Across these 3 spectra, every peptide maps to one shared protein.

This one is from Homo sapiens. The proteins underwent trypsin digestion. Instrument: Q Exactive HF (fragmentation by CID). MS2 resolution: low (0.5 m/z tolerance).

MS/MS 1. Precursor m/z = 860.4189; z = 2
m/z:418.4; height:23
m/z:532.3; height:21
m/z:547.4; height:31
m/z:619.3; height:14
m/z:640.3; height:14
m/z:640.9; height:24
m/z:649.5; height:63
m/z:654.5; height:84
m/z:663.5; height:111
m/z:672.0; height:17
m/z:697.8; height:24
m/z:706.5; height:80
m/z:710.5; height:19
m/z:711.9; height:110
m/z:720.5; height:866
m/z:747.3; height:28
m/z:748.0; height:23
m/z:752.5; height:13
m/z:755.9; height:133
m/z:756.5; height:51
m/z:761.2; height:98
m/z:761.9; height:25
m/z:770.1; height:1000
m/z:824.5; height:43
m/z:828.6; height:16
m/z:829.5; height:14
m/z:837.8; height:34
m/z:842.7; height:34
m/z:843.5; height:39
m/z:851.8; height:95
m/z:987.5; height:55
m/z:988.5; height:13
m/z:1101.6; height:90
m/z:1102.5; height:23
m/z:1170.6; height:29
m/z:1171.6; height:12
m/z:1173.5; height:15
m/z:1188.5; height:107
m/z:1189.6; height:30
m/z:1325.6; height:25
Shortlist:
  (+304.21)-LEYNYNSHNVY (almost certain, 99%)
Fragment assignments:
b1 418.4
y4 532.3
b2 547.4
b8-H2O++ 654.5
b8++ 663.5
b3 710.5
b9++ 720.5
b10++ 770.1
b4 824.5
b5 987.5
b5 isotope 988.5
b6 1101.6
b6 isotope 1102.5
b7-H2O 1170.6
b7 1188.5
b7 isotope 1189.6
b8 1325.6

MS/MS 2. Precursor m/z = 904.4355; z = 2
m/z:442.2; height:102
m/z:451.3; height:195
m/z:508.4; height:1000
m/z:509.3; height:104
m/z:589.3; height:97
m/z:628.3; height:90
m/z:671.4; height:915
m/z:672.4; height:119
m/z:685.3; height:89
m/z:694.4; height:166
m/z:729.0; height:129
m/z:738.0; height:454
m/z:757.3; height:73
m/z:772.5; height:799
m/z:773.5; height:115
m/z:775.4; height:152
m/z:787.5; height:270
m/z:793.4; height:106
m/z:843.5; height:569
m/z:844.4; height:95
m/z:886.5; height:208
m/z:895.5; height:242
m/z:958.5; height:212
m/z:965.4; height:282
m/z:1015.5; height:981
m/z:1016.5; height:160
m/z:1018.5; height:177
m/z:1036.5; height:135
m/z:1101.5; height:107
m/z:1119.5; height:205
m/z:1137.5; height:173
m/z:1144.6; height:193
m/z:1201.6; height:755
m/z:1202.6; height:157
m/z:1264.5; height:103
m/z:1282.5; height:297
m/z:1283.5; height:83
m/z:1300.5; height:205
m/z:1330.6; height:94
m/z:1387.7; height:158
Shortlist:
  FSVSGEGEGDATYGK(+304.21) (almost certain, 99%)
Fragment assignments:
y1 451.3
y2 508.4
y2 isotope 509.3
b6-H2O 589.3
y3 671.4
y3 isotope 672.4
y11-H2O++ 685.3
y11++ 694.4
y12-H2O++ 729.0
y12++ 738.0
y4 772.5
y4 isotope 773.5
b8-H2O 775.4
y13++ 787.5
b8 793.4
y5 843.5
y5 isotope 844.4
prec-H2O++ 895.5
y6 958.5
b10 965.4
y7 1015.5
y7 isotope 1016.5
b11-H2O 1018.5
b11 1036.5
b12-H2O 1119.5
b12 1137.5
y8 1144.6
y9 1201.6
y9 isotope 1202.6
b13-H2O 1282.5
b13-H2O isotope 1283.5
b13 1300.5
y10 1330.6
y11 1387.7

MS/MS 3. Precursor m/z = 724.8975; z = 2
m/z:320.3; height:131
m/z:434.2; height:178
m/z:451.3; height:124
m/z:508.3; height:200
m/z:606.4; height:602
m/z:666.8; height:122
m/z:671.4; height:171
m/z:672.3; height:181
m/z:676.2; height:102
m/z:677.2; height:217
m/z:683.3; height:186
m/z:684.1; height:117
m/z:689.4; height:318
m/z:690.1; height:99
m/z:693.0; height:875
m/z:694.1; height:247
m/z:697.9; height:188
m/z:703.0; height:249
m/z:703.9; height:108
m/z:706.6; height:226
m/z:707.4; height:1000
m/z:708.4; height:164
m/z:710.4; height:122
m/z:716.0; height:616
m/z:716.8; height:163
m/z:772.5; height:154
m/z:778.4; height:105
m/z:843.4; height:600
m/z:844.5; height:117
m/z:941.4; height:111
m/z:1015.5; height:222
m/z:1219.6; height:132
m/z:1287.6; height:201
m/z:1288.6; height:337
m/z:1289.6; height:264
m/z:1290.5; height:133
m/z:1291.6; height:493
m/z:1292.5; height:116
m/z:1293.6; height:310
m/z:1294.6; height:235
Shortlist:
  (+304.21)-EGDATYGK(+304.21) (almost certain, 99%)
Fragment assignments:
b1 434.2
y1 451.3
y2 508.3
b3 606.4
y3 671.4
b4 677.2
prec-H2O++ 716.0
y4 772.5
b5 778.4
y5 843.4
y5 isotope 844.5
b6 941.4
y7 1015.5

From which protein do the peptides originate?
Green fluorescent protein (GFP, P42212, Aequorea victoria).

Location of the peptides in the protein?
FSVSGEGEGDATYGK (27-41), EGDATYGK (34-41), LEYNYNSHNVY (141-151).

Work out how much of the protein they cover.
Of 238 residues, they cover 26 (11%).